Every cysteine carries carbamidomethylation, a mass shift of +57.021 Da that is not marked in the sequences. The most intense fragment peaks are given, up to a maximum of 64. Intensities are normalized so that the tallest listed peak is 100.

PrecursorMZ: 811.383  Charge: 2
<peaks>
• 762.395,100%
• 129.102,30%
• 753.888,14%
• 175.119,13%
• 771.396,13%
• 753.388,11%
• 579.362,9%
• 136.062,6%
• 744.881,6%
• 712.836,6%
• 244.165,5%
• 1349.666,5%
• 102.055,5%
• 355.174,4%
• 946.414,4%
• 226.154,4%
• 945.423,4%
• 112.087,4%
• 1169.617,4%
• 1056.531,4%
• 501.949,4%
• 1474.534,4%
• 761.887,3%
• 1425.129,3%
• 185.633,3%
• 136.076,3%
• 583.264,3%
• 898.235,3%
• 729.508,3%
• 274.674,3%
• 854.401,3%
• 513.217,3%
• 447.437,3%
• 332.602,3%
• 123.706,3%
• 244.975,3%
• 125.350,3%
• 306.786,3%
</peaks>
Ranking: not identified
Observed mass: 1620.751 Da

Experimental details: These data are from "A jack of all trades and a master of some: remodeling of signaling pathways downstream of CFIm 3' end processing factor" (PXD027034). The sample derives from Homo sapiens. Recorded for this sample: material: cultured cells (cell line). Instrument | Q Exactive HF.